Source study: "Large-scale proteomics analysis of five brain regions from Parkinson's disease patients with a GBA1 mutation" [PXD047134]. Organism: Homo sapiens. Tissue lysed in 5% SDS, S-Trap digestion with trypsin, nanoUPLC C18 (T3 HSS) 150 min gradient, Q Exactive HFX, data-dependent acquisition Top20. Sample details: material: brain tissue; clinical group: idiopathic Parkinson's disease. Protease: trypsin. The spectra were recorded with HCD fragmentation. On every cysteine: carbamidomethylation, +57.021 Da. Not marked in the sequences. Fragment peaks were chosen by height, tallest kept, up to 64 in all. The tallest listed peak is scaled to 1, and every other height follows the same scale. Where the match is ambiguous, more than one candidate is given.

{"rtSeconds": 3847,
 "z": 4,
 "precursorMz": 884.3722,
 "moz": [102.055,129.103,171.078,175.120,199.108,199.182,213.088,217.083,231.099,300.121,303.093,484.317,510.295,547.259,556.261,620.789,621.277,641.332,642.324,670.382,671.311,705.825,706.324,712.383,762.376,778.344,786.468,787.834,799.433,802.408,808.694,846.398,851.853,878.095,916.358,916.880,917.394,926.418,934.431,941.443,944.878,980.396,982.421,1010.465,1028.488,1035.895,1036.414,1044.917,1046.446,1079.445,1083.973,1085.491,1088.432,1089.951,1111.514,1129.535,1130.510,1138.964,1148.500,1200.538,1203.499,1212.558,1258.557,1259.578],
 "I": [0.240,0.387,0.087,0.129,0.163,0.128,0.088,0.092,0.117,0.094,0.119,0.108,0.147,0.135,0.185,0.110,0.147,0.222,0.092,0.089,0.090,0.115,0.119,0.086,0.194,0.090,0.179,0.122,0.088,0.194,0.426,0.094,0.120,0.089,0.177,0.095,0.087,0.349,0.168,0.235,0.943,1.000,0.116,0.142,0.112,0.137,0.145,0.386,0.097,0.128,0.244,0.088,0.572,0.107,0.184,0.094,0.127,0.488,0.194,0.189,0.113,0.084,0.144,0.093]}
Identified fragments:
m/z 980.396: y17++
m/z 944.878: y16++
m/z 1088.432: y19++
m/z 1138.964: y20++
m/z 1044.917: y18++
m/z 102.055: imm. E
m/z 941.443: b9
m/z 641.332: b6
m/z 762.376: y6
m/z 1200.538: y10
m/z 1111.514: b11-H2O
m/z 916.358: y15++
m/z 934.431: y8
m/z 199.108: b2
m/z 510.295: b5
m/z 1036.414: y18-NH3++
m/z 1258.557: b12
m/z 1010.465: b10-H2O
m/z 1035.895: y18-H2O++
m/z 175.120: y1
m/z 1079.445: y19-H2O++
m/z 851.853: y14++
m/z 231.099: int(TE)
m/z 1203.499: y21++
m/z 1028.488: b10
m/z 1046.446: y9-NH3
m/z 1129.535: b11
m/z 217.083: int(SE)
m/z 213.088: int(TE-H2O)
m/z 917.394: y8-NH3
m/z 712.383: b7
Leading candidate: TPTPLMANDSTETSEAGEEEEDHEGDSENKER
Reliability: secure, 98%
Formula: C139H216N40O66S
Bond coverage: 18 of 31
Source protein: Synaptic vesicle membrane protein VAT-1 homolog-like (VAT1L, Q9HCJ6)
Protein's organism: Homo sapiens
Order not fixed by the main ion series: T1-P2, T3-L5, N8-D9, E19-D22, H23-E24, G25-D26, S27-E31